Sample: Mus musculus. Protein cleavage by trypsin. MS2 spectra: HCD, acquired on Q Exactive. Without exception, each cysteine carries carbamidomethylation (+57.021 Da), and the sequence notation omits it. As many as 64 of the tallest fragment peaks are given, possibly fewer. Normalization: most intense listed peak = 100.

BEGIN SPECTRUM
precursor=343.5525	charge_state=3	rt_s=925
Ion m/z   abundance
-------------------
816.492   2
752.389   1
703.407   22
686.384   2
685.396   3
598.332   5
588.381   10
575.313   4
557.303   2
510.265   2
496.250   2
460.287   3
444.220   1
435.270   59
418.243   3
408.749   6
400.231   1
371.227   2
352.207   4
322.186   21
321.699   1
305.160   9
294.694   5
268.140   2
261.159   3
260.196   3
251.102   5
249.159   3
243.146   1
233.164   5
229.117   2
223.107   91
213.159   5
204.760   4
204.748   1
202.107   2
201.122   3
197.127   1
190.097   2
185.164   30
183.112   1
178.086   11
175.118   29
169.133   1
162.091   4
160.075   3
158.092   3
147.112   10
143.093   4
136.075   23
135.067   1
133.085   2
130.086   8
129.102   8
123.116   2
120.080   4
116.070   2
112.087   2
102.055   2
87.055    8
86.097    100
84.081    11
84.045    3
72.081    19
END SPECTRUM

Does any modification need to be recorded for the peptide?
No modifications to list.

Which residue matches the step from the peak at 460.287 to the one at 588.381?
The gap amounts to 128.094; the matching residue is lysine (K) at residue mass 128.095.

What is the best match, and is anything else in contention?
LVLDKEAIK
Reliability: 0.85

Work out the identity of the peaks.
72.081,imm V
84.045,imm E-18
84.081,imm K-17
86.097,imm L/I
102.055,imm E
130.086,y_1-17
147.112,y_1
185.164,a_2
213.159,b_2
260.196,y_2
294.694,y_5^2+
352.207,y_6^2+
400.231,y_7-17^2+
408.749,y_7^2+
460.287,y_4
588.381,y_5
685.396,y_6-18
686.384,y_6-17
703.407,y_6
816.492,y_7

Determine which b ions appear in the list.
b2.

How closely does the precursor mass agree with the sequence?
Calculated m/z 343.5499 implies an error of +7.7 ppm.

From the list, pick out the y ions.
y1, y2, y4, y5, y6 and y7.

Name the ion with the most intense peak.
mz=86.097; ion=imm L/I; description=the immonium ion of leucine or isoleucine